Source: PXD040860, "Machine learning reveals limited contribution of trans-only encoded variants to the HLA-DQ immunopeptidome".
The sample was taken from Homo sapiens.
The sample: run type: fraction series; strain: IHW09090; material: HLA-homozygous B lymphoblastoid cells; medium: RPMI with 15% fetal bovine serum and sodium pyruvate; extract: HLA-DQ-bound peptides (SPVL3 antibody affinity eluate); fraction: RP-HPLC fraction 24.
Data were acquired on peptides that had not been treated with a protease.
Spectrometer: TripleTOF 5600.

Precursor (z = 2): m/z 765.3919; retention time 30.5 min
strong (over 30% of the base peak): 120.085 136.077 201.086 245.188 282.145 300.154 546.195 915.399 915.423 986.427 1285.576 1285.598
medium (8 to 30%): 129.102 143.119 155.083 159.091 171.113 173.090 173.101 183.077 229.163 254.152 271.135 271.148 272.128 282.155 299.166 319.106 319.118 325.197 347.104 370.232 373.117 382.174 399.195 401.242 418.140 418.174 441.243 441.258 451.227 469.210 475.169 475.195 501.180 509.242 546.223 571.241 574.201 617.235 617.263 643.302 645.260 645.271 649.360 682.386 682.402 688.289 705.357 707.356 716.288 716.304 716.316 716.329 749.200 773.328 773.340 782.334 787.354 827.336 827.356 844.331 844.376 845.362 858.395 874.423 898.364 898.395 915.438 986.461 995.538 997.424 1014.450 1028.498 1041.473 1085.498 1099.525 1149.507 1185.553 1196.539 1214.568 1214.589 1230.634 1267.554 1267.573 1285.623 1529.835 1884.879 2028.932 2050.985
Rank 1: LADMDVVNQLVAGGQ, probable
Elemental formula: C64H108N18O23S
Monoisotopic mass: 1528.7555 Da
Error: +9.0 ppm
Protein's organism: Homo sapiens
Order not shown by the fragments: L1-D3, M4-D5, V6-N8, V11-Q15
Peak assignments: 282.145 -> b3-H2O, 300.154 -> b3, 546.223 -> b5, 858.395 -> b8, 986.461 -> b9, 1099.525 -> b10, 1230.634 -> y12